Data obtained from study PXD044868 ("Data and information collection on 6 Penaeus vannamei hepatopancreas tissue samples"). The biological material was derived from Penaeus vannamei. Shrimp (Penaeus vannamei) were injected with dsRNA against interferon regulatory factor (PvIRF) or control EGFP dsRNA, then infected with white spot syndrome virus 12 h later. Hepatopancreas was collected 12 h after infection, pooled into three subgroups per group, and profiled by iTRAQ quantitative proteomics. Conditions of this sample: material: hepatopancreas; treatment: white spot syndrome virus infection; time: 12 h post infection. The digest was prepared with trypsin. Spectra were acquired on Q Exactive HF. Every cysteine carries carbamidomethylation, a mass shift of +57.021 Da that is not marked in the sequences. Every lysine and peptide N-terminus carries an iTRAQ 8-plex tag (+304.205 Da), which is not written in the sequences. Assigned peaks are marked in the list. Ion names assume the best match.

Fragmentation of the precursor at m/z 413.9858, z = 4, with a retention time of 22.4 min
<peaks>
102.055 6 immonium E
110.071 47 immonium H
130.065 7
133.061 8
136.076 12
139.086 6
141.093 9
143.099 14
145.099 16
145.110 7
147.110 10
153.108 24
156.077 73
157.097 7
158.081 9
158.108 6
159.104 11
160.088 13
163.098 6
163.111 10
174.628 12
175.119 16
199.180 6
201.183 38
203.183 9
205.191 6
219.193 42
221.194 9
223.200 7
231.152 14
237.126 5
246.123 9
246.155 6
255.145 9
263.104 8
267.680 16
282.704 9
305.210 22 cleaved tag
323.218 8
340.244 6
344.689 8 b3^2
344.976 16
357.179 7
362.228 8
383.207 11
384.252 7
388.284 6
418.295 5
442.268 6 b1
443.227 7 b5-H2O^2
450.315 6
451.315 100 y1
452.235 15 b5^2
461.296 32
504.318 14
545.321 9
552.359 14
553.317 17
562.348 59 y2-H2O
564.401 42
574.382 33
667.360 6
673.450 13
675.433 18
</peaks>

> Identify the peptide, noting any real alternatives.
HVM[+15.9949]TNLGEK
Est. probability: 90%